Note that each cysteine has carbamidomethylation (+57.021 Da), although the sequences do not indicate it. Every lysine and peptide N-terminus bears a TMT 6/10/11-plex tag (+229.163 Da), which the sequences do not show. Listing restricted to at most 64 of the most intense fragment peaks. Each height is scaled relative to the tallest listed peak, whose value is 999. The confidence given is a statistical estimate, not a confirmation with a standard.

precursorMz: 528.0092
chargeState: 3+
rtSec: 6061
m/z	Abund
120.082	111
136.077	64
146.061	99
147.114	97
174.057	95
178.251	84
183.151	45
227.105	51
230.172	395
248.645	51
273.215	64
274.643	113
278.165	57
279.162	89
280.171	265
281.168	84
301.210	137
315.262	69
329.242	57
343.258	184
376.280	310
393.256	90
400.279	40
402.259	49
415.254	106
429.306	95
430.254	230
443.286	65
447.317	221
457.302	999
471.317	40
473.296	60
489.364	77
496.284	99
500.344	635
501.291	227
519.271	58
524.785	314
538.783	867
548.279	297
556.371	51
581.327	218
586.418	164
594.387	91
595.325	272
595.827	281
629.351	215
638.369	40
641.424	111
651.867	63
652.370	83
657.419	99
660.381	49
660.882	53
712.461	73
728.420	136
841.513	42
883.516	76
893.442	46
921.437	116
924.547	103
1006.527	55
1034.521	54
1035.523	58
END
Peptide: VNLTPEIPLK
Match probability: 90%
Close rivals: none found
Modifications: only the fixed ones; Elemental formula: C68[13C]8H130N14[15N]2O19; Calculated mass: 1580.9907 Da; Error: +9.5 ppm; Intensity explained: 13%; Bonds covered: 8 of 9; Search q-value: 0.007; From protein: Secretion protein HlyD family protein (Dhaf_2115, B8FS13); Precursor neutral mass: 1581.006 Da
What each peak is: intact tag (230.172) | b1 (329.242) | y1 (376.280) | b2 (443.286) | y2 (489.364) | b3 (556.371) | y3 (586.418) | b4 (657.419) | b6 (883.516)

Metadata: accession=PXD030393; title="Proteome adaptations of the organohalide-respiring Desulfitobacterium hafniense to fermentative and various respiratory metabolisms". The sample was taken from Desulfitobacterium hafniense DCB-2. Conditions of this sample: strain: DCB-2; material: cells; extract: OFF-Gel peptide fraction; fraction: 07. The digestion used trypsin. Which instrument and fragmentation? Orbitrap Fusion Lumos and HCD.